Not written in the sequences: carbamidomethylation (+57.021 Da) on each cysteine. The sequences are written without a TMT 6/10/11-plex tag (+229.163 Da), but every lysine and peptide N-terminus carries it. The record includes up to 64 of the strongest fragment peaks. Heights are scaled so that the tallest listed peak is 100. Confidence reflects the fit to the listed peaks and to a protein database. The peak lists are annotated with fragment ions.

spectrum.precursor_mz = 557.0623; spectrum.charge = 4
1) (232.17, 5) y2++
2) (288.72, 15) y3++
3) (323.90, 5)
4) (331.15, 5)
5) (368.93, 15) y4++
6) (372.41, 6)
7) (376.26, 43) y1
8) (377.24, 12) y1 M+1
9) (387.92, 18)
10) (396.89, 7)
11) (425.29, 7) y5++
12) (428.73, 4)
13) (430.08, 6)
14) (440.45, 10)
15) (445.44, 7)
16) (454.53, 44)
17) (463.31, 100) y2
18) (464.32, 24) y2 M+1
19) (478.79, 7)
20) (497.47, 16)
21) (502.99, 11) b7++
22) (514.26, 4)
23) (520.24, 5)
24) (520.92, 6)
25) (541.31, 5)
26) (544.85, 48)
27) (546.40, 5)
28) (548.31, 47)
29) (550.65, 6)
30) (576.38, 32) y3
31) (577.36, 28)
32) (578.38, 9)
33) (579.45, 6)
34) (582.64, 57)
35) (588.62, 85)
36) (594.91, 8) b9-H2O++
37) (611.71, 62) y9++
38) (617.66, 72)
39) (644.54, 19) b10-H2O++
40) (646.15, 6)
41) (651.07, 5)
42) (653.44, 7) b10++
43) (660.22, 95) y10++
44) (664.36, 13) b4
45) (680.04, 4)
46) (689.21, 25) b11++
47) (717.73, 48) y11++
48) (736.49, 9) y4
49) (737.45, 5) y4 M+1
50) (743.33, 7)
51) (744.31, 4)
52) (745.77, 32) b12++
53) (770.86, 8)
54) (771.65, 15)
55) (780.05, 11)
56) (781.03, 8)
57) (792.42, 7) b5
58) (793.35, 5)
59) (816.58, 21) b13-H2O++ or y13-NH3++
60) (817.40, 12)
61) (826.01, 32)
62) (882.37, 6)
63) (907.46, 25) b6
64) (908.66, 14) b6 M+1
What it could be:
- VTFSQDPTTVALCISK (99%)
Elemental formula: C93[13C]8H167N21[15N]2O30S
Calculated monoisotopic mass: 2224.2179 Da
Matched intensity: 51%
Taxon: Homo sapiens
Order not fixed by the main ion series: V1-S4, T8-V10

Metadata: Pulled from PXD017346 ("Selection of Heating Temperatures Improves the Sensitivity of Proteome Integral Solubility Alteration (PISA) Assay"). Species sampled: Homo sapiens. Recorded for this sample: material: cell line lysate. The digesting enzyme was trypsin. MS instrument: Orbitrap Fusion | fragmentation: CID. Fragment masses are of low resolution, good to about 0.5 m/z.